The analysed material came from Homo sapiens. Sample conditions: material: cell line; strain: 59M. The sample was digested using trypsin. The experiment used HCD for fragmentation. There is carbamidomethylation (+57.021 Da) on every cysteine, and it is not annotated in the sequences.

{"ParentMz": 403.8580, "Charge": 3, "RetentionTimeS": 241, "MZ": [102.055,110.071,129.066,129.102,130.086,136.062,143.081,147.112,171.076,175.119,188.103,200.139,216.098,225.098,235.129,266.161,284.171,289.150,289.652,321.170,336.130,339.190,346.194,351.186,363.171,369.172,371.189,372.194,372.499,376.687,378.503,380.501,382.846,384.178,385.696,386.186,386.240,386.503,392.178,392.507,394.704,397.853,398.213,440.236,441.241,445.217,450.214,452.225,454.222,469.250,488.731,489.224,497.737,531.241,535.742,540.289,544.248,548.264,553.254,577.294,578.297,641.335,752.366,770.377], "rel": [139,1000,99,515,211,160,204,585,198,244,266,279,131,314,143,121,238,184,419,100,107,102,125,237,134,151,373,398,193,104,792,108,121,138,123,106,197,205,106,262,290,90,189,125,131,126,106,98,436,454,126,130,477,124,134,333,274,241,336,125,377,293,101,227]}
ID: NTSHETAANHK
ID confidence: almost certain, 99%
Other contenders: none
Modifications: none
Precursor error: -1.0 ppm
Taxon: Homo sapiens
Precursor neutral mass: 1208.552 Da
Stretches of unproven order: none
Peak annotations: imm. E (102.055), imm. H (110.071), y(1)-H2O+ (129.102), y(1)-NH3+ (130.086), int(AA) (143.081), y(1)+ (147.112), a(2)+ (188.103), b(2)+ (216.098), int(SH) (225.098), y(4)++ (235.129), y(2)-H2O+ (266.161), y(2)+ (284.171), y(6)++ (321.170), y(7)-H2O++ (376.687), y(7)++ (385.696), prec-H2O+++ (397.853), y(3)+ (398.213), y(8)-H2O++ (445.217), y(4)-NH3+ (452.225), y(8)++ (454.222), y(4)+ (469.250), y(9)-H2O++ (488.731), y(9)-NH3++ (489.224), y(9)++ (497.737), y(5)+ (540.289), y(10)++ (548.264), y(6)+ (641.335), y(7)-H2O+ (752.366), y(7)+ (770.377)